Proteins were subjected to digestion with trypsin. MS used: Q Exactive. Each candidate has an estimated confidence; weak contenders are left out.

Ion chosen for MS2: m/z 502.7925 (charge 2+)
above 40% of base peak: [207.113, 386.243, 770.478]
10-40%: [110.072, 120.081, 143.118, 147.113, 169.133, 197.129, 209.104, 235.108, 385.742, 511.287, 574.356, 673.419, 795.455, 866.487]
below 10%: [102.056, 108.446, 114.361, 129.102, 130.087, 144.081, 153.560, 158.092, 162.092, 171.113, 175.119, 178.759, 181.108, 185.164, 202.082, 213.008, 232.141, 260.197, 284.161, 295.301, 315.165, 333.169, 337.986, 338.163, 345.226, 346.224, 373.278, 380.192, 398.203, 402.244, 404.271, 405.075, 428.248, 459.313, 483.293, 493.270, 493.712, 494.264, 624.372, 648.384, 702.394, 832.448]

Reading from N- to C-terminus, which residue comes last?
Lysine (K)

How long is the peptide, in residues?
It contains 9 residues.

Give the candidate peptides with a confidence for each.
SFPVSNLIK - very strong, 99%

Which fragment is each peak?
120.08 → F immonium
129.10 → y1-H2O
130.09 → y1-NH3
147.11 → y1
169.13 → internal PV-CO
197.13 → internal PV
202.08 → internal SN
207.11 → a2
235.11 → b2
260.20 → y2
284.16 → internal PVS
315.17 → internal SNL
373.28 → y3
385.74 → y7²⁺
398.20 → internal PVSN
428.25 → internal SNLI
511.29 → internal PVSNL
574.36 → y5
624.37 → internal PVSNLI
673.42 → y6
770.48 → y7

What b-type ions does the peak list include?
b2.